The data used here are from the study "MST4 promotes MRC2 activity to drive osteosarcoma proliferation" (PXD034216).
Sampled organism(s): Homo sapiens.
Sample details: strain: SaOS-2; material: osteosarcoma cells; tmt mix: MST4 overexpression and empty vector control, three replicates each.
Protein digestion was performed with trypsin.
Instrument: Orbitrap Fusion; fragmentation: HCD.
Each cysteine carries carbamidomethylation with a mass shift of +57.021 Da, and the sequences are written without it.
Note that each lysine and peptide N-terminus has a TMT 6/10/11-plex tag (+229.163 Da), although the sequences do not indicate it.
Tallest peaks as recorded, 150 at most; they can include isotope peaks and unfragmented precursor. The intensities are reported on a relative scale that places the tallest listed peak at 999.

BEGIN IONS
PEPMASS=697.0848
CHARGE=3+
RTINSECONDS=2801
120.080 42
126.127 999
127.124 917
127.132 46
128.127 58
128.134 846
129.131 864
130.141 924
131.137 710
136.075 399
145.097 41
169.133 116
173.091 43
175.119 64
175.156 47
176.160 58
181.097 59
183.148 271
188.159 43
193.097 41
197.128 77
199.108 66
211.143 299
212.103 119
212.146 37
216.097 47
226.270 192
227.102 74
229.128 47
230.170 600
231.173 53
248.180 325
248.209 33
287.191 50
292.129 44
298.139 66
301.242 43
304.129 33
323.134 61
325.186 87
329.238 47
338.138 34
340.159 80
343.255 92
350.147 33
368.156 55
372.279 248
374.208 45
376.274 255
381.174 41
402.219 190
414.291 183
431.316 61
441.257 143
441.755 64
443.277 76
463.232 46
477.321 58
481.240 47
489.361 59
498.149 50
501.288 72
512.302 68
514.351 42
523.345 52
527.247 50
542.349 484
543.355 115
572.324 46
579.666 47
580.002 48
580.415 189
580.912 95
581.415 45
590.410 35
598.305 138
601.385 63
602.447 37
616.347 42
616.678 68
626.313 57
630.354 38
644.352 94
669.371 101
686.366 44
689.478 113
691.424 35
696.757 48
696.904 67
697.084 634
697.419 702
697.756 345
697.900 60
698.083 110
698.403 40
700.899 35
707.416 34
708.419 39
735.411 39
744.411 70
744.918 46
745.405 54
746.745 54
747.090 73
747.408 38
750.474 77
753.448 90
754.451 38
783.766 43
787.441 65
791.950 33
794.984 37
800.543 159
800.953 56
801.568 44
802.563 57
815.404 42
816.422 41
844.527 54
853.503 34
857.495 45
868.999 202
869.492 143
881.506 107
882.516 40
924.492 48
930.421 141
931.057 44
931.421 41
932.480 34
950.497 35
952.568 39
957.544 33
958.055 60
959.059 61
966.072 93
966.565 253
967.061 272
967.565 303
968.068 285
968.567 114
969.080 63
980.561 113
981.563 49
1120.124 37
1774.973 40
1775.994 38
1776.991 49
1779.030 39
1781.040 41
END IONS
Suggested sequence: GDVANEDKLSLLK 99%
Mods: only the fixed ones
Chemical formula: C84[13C]12H164N19[15N]3O28
Calculated mass: 2088.2399 Da
Matched intensity: 50%
Backbone bonds with an ion: 12 of 12
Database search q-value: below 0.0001
Protein's organism: Homo sapiens
Order not shown by the fragments: none
What each peak is: 376.27 y1, 489.36 y2, 602.45 y3, 689.48 y4, 802.56 y5, 580.42 y6^2, 794.98 y10^2, 844.53 y11^2, 287.19 b1, 402.22 b2, 501.29 b3, 572.32 b4, 686.37 b5, 815.40 b6, 644.35 b8^2, 700.90 b9^2, 744.41 b10^2, 800.95 b11^2, 857.50 b12^2, 750.47 y9-H2O^2, 735.41 b10-H2O^2, 791.95 b11-H2O^2, 697.08 precursor^3, 230.17 tag ion, 126.13 reporter ion, 127.12 reporter ion, 127.13 reporter ion, 128.13 reporter ion, 128.13 reporter ion, 129.13 reporter ion, 130.14 reporter ion, 131.14 reporter ion, 231.17 tag ion isotope, 580.91 y6^2 isotope, 581.42 y6^2 2nd isotope, 697.42 precursor^3 isotope, 697.76 precursor^3 2nd isotope, 744.92 b10^2 isotope